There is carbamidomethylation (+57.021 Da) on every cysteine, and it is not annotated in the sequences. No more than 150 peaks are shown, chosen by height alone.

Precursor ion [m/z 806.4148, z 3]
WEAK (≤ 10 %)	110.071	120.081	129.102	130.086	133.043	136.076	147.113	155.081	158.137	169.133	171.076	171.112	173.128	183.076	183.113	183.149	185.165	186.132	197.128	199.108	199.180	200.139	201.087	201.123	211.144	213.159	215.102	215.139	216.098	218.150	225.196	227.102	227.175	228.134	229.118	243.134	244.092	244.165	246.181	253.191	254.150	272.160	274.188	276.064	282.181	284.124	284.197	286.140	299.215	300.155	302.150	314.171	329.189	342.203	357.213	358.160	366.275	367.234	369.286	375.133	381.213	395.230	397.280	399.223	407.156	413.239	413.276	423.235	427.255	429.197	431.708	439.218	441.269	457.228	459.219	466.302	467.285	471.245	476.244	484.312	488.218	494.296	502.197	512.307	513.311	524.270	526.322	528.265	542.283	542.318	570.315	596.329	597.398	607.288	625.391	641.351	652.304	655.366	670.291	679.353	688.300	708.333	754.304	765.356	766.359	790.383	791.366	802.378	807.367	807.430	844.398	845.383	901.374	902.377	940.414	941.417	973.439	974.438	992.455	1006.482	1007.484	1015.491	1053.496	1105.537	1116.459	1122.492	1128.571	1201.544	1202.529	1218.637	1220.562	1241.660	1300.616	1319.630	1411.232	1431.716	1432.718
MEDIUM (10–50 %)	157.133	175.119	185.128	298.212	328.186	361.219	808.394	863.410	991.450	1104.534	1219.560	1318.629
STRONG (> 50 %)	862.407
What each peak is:
y1 +R: 175.119
y2 +V: 274.188
y3 +S: 361.219
y4 +D: 476.244
y5 +M: 607.288
y6 +T: 708.333
y7 +G: 765.356
y8 +P: 862.407
y8++: 431.708
y9 +E: 991.450
y10 +L: 1104.534
y11 +D: 1219.560
y12 +V: 1318.629
y13 +L: 1431.716
y4-NH3: 459.219
y8-H2O: 844.398
y8-NH3: 845.383
y9-H2O: 973.439
y11-H2O: 1201.544
y11-NH3: 1202.529
y12-H2O: 1300.616
int(PG): 155.081
int(AI-CO): 157.133
int(VP-CO): 169.133
int(AI): 185.128
int(LV-CO): 185.165
int(VP): 197.128
int(EP-CO): 199.108
int(IL-CO): 199.180
int(DL-CO): 201.123
int(LV): 213.159
int(VD): 215.102
int(LE-CO): 215.139
int(EP): 227.102
int(IL): 227.175
int(DL): 229.118
int(LE): 243.134
int(EPG): 284.124
int(AIL): 298.212
int(LVD): 328.186
int(DLE): 358.160
int(AILV): 397.280
int(ILVD): 441.269
int(VDLE): 457.228
int(PGTMD): 502.197
Y immonium: 136.076
int(AI-CO) isotope: 158.137
int(AI) isotope: 186.132
int(AIL) isotope: 299.215
int(LVD) isotope: 329.189
y7 isotope: 766.359
y8 isotope: 863.410
y9-H2O isotope: 974.438
y9 isotope: 992.455
y10 isotope: 1105.537
y11 isotope: 1220.562
y12 isotope: 1319.630
y13 isotope: 1432.718
Candidate: (carb)-N(deam)KYVPRAILVDLEPGTMDSVR (70%) / (carb)-NKYVPRAILVDLEPGTMDSVR selected as M+1 (15%)
Observed mass: 2416.223 Da

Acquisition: The biological material was derived from Homo sapiens. Precursors were fragmented using HCD.